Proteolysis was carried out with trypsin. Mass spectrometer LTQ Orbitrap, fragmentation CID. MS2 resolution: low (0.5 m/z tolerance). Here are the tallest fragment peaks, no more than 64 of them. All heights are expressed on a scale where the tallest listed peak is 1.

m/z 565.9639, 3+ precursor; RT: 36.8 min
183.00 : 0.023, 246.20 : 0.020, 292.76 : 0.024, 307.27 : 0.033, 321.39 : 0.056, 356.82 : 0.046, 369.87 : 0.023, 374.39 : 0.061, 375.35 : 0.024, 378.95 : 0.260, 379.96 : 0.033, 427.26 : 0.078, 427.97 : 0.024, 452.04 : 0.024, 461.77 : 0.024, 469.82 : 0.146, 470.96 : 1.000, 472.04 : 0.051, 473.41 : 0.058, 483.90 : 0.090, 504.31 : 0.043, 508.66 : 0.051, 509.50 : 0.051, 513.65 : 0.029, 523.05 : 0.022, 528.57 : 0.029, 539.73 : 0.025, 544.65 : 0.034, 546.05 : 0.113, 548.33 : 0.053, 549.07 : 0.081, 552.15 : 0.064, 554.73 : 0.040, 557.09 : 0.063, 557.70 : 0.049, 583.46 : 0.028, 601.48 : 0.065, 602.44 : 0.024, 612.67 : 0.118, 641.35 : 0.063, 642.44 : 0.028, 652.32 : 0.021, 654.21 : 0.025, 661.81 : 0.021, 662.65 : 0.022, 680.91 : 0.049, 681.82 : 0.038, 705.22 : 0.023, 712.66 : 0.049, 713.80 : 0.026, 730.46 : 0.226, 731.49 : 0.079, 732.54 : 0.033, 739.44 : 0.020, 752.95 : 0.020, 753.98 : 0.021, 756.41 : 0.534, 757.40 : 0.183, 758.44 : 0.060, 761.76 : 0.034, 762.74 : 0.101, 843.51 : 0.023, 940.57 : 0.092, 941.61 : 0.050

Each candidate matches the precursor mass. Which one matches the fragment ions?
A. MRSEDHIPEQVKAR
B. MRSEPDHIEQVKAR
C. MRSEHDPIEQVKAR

(C)
Count of matched b and y ions: 18 for A, 15 for B and 22 for C.

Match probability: 90%
Fragment assignments:
m/z 246.20: y(2)
m/z 374.39: y(3)
m/z 378.95: b(6)^2
m/z 427.26: b(7)^2
m/z 470.96: y(8)^2
m/z 473.41: y(4)
m/z 483.90: b(8)^2
m/z 504.31: b(4)
m/z 528.57: y(9)^2
m/z 548.33: b(9)^2
m/z 583.46: y(5)-H2O
m/z 601.48: y(5)
m/z 602.44: y(5) M+1
m/z 612.67: b(10)^2
m/z 641.35: b(5)
m/z 642.44: b(5) M+1
m/z 730.46: y(6)
m/z 731.49: y(6) M+1
m/z 756.41: b(6)
m/z 757.40: b(6) M+1
m/z 843.51: y(7)
m/z 940.57: y(8)
m/z 941.61: y(8) M+1